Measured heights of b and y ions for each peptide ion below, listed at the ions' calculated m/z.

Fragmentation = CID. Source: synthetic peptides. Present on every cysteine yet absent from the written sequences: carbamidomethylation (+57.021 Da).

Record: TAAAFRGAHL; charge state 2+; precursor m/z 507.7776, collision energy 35
173.092(12) (b2)
244.129(9) (b3)
269.161(13) (y2)
315.166(4) (b4)
340.198(3) (y3)
386.217(6) (y7++)
397.219(6) (y4)
421.735(54) (y8++)
442.230(100) (b9++)
457.254(14) (y9++)
462.235(2) (b5)
553.320(7) (y5)
618.336(5) (b6)
675.357(1) (b7)
700.389(17) (y6)
746.394(25) (b8)
771.426(14) (y7)
842.463(23) (y8)
883.453(3) (b9)

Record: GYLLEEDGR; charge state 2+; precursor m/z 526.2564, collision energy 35
175.119(3) (y1)
221.092(21) (b2)
232.140(6) (y2)
334.176(54) (b3)
347.167(15) (y3)
359.672(3) (y6++)
416.214(33) (y7++)
447.260(34) (b4)
476.210(38) (y4)
497.746(100) (y8++)
576.303(21) (b5)
605.253(94) (y5)
705.345(11) (b6)
718.337(82) (y6)
820.372(5) (b7)
831.421(29) (y7)
877.394(2) (b8)
994.484(1) (y8)

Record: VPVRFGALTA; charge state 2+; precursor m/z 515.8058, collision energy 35
191.103(28) (y2)
197.128(6) (b2)
296.197(5) (b3)
300.187(2) (b5++)
304.187(6) (y3)
364.216(4) (b7++)
368.211(2) (y7++)
375.224(3) (y4)
417.745(4) (y8++)
420.758(21) (b8++)
432.245(2) (y5)
452.298(21) (b4)
466.272(89) (y9++)
471.282(97) (b9++)
579.314(8) (y6)
599.366(8) (b5)
656.388(11) (b6)
727.425(28) (b7)
735.415(11) (y7)
834.483(19) (y8)
840.509(100) (b8)
931.536(14) (y9)
941.557(3) (b9)

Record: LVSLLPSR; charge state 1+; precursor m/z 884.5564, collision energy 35
359.204(1) (y3)
413.276(1) (b4)
472.288(5) (y4)
585.372(3) (y5)
771.472(100) (y7)

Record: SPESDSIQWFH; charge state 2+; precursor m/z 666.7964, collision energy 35
303.145(21) (y2)
314.135(25) (b3)
401.167(15) (b4)
409.203(1) (y6++)
466.717(1) (y7++)
489.224(100) (y3)
516.194(40) (b5)
574.754(7) (y9++)
603.226(21) (b6)
617.283(77) (y4)
623.280(90) (y10++)
716.310(22) (b7)
730.367(37) (y5)
817.399(71) (y6)
844.368(46) (b8)
932.426(57) (y7)
1019.458(94) (y8)
1030.448(17) (b9)
1148.501(37) (y9)
1177.516(25) (b10)

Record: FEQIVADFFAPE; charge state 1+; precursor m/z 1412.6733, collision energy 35
688.366(1) (b6)
803.393(2) (b7)
950.462(8) (b8)
1097.530(26) (b9)
1168.567(100) (b10)
1265.605(1) (y11)